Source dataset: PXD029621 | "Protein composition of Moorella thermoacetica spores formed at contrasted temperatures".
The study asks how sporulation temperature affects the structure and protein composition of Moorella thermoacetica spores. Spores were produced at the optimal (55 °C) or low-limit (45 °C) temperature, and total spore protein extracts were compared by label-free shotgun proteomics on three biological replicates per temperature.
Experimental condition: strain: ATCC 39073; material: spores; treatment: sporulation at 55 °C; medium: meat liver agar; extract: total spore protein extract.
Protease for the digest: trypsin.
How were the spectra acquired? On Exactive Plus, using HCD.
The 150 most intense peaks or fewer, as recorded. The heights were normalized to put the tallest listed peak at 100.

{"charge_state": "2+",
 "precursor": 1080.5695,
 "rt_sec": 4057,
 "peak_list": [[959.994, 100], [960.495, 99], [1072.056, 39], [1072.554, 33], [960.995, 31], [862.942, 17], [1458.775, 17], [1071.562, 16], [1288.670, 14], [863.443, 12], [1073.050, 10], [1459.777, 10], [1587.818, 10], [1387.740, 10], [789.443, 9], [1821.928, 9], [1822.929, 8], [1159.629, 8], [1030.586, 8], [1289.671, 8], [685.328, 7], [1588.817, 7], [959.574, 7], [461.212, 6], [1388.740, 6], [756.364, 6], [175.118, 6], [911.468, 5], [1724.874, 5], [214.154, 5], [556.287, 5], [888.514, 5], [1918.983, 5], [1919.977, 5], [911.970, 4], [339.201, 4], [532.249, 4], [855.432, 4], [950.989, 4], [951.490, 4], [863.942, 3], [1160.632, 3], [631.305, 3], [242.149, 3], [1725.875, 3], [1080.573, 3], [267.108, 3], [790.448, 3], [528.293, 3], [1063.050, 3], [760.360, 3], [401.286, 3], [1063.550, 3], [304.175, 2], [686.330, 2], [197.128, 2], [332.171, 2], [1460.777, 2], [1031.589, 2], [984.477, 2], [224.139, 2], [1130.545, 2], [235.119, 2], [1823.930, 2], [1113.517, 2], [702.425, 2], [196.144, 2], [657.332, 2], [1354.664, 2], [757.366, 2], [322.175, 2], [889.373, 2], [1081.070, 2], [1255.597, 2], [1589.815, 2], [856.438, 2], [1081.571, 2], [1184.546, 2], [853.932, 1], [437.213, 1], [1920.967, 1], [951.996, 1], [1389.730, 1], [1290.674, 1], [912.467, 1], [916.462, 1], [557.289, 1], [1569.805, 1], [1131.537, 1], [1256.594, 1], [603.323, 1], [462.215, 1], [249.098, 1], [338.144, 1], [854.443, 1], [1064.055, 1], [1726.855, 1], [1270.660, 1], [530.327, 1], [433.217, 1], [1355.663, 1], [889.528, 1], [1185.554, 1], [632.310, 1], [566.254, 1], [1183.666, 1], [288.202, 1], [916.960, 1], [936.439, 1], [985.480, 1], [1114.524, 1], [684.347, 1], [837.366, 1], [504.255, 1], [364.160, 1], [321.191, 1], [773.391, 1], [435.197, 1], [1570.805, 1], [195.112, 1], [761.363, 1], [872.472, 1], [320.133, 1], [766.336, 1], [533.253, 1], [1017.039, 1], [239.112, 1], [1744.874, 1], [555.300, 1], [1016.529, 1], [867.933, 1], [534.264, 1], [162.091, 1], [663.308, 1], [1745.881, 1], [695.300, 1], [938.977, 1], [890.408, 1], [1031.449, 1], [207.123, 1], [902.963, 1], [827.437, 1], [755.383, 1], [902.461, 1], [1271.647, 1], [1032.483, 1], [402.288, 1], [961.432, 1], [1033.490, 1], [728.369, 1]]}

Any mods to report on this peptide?
No, nothing to report.

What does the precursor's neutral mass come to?
In daltons, 2159.124, from (m/z − 1.00728) × 2.

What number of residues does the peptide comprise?
Length: 20 residues.

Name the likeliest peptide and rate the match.
QLPPHEAVEEAAVSATELLR, 0.99

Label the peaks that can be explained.
175.118 y1+, 288.202 y2+, 401.286 y3+, 530.327 y4+, 789.443 y7+, 888.514 y8+, 1030.586 y10+, 1159.629 y11+, 1288.670 y12+, 1387.740 y13+, 1458.775 y14+, 1587.818 y15+, 1724.874 y16+, 862.942 y16++, 1821.928 y17+, 911.468 y17++, 1918.983 y18+, 959.994 y18++, 1016.529 y19++, 242.149 b2+, 339.201 b3+, 773.391 b7+, 1130.545 b10+, 1270.660 y12-H2O+, 1271.647 y12-NH3+, 1569.805 y15-H2O+, 853.932 y16-H2O++, 902.461 y17-H2O++, 950.989 y18-H2O++, 224.139 b2-H2O+, 321.191 b3-H2O+, 322.175 b3-NH3+, 555.300 b5-H2O+, 556.287 b5-NH3+, 684.347 b6-H2O+, 685.328 b6-NH3+, 755.383 b7-H2O+, 756.364 b7-NH3+, 855.432 b8-NH3+, 984.477 b9-NH3+, 1113.517 b10-NH3+, 1184.546 b11-NH3+, 1255.597 b12-NH3+, 1354.664 b13-NH3+, 214.154 a2+, 1071.562 prec-H2O++, 1072.056 prec-NH3++, 195.112 PP internal, 207.123 PH-CO internal, 235.119 PH internal, 239.112 HE-CO internal, 249.098 HE-H2O internal, 267.108 HE internal, 320.133 HEA-H2O internal, 332.171 PPH internal, 338.144 HEA internal, 364.160 PHE internal, 435.197 PHEA internal, 437.213 HEAV internal, 461.212 PPHE internal, 532.249 PPHEA internal, 534.264 PHEAV internal, 663.308 PHEAVE internal, 402.288 y3+ M+1, 462.215 PPHE internal M+1, 533.253 PPHEA internal M+1, 557.289 b5-NH3+ M+1, 686.330 b6-NH3+ M+1, 757.366 b7-NH3+ M+1, 790.448 y7+ M+1, 856.438 b8-NH3+ M+1, 863.443 y16++ M+1, 863.942 y16++ M+2, 902.963 y17-H2O++ M+1, 911.970 y17++ M+1, 912.467 y17++ M+2, 951.490 y18-H2O++ M+1, 951.996 y18-H2O++ M+2, 960.495 y18++ M+1, 960.995 y18++ M+2, 985.480 b9-NH3+ M+1, 1017.039 y19++ M+1, 1031.589 y10+ M+1, 1072.554 prec-NH3++ M+1, 1073.050 prec-NH3++ M+2, 1114.524 b10-NH3+ M+1, 1160.632 y11+ M+1, 1185.554 b11-NH3+ M+1, 1256.594 b12-NH3+ M+1, 1289.671 y12+ M+1, 1290.674 y12+ M+2, 1355.663 b13-NH3+ M+1, 1388.740 y13+ M+1, 1459.777 y14+ M+1, 1460.777 y14+ M+2, 1570.805 y15-H2O+ M+1, 1588.817 y15+ M+1, 1589.815 y15+ M+2, 1725.875 y16+ M+1, 1822.929 y17+ M+1, 1823.930 y17+ M+2, 1919.977 y18+ M+1, 1920.967 y18+ M+2

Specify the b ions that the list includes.
b2, b3, b7 and b10.